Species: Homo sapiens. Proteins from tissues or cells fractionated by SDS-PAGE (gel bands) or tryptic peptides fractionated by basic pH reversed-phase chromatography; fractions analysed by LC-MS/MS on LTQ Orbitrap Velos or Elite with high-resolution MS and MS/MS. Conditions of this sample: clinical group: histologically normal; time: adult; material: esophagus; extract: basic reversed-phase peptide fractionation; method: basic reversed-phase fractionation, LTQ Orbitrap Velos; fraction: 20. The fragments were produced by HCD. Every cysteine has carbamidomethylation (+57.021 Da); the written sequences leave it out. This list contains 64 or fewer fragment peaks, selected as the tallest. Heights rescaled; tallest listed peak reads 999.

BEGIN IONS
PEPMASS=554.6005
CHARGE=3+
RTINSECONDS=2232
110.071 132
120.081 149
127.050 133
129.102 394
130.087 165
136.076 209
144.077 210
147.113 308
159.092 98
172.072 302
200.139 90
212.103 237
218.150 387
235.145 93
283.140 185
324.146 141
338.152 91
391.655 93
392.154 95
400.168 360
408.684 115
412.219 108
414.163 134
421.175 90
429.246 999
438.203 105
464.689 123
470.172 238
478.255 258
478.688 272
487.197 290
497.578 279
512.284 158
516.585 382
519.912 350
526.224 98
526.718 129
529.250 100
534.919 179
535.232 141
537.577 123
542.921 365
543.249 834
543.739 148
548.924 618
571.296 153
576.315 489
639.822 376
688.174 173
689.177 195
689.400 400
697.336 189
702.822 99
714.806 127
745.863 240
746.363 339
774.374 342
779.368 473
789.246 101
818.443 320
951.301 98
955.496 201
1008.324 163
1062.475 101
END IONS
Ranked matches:
1. NGPDHWHELFPNAK: confident
Precursor mass error: +3.0 ppm | Matched intensity: 63% | Protein match: Carbonic anhydrase 3 (CA3, P07451) | Taxon: Homo sapiens | Precursor neutral mass: 1660.780 Da
Fragment matches:
- imm(H), 110.071
- imm(F), 120.081
- y1-H2O, 129.102
- y1-NH3, 130.087
- a2, 144.077
- y1, 147.113
- imm(W), 159.092
- b2, 172.072
- y2-H2O, 200.139
- PN internal, 212.103
- y2, 218.150
- PNA internal, 283.140
- HW internal, 324.146
- y4-NH3, 412.219
- b7-NH3++, 414.163
- y4, 429.246
- y8++, 478.255
- b8-NH3++, 478.688
- b8++, 487.197
- y12+++, 497.578
- y13+++, 516.585
- b9-NH3++, 535.232
- b9++, 543.739
- prec-NH3+++, 548.924
- y9++, 571.296
- y5, 576.315
- y10++, 639.822
- y6, 689.400
- y11++, 697.336
- y12++, 745.863
- y12++ iso1, 746.363
- y13++, 774.374
- y7, 818.443
- y8, 955.496